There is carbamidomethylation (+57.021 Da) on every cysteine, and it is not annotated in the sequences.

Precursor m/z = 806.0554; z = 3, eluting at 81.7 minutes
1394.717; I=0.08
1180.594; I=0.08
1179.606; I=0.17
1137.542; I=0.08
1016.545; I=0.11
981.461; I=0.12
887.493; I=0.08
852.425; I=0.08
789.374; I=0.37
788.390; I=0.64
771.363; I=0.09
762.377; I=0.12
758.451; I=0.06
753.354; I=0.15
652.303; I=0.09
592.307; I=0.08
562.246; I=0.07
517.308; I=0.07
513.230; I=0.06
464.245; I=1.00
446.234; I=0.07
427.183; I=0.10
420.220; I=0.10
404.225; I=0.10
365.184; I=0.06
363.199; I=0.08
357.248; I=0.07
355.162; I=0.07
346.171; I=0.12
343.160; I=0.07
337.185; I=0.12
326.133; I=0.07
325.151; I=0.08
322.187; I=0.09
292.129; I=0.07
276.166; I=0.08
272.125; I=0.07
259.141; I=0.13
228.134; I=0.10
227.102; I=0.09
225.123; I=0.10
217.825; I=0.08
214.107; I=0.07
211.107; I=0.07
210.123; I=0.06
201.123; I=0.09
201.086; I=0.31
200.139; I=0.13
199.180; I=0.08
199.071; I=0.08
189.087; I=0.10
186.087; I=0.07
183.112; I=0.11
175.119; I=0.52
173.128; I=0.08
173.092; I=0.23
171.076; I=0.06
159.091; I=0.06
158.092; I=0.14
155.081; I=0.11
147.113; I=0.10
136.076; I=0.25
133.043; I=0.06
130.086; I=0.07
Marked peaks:
136.076: imm Y
158.092: y1-17
159.091: imm W
175.119: y1
404.225: y4
517.308: y5
758.451: y7
887.493: y8
1016.545: y9
1179.606: y10
Potential peptides:
1. [Carbamyl]-AEAESWYQTKYEELQITAGR [0.85]
Error: +4.2 ppm | Explained intensity: 19% | Backbone bonds with an ion: 7 of 19 | Protein match: Keratin, type II cytoskeletal 6B (KRT6B, P04259) | Taxon: Homo sapiens | Neutral mass: 2415.144 Da | Order not shown by the fragments: A1-K10, L14-Q15, T17-G19

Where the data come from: Organism(s): Homo sapiens. Sample details: material: aqueous humor; method: label-free shotgun LC-MS/MS, Q Exactive. Protease used: trypsin. MS/MS fragmentation: HCD.